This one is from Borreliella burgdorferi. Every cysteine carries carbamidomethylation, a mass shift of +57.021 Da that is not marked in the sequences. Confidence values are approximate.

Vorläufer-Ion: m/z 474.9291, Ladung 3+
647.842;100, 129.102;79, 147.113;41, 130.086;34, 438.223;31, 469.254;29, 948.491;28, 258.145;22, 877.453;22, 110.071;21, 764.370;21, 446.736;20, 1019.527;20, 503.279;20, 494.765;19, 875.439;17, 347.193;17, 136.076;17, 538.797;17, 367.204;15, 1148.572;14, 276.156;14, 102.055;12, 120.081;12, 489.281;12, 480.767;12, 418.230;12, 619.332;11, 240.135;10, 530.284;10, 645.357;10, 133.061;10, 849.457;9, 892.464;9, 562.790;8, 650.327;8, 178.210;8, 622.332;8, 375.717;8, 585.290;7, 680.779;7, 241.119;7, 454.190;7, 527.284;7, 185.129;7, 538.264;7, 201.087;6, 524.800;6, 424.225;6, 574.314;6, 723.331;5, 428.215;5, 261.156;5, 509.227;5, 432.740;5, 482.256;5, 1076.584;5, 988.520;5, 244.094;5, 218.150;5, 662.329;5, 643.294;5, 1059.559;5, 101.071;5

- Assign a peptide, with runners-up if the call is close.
  1) (ac)-N(deam)LVTFW(ox)KKAEK	good
2) (ac)-NLVTFW(ox)KKAEK via the M+1 peak	speculative
The extra dalton could be deamidation or an isotope peak.

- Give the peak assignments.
  immonium E = 102.055, immonium F = 120.081, y1-H2O = 129.102, y1-NH3 = 130.086, y1 = 147.113, y2-H2O = 258.145, y2 = 276.156, y3 = 347.193, prec-NH3^3+ = 469.254, y8^2+ = 527.284, b8-NH3^2+ = 530.284, b8^2+ = 538.797, b9^2+ = 574.314, b7 = 948.491, b8-NH3 = 1059.559, b8 = 1076.584

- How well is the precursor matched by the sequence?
  The calculated m/z comes out at 474.9258, for an error of +7.0 ppm.

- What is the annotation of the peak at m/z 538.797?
  m/z 538.797 is identified as b8^2+, representing the first 8 residues (NLVTFWKK), charge 2+.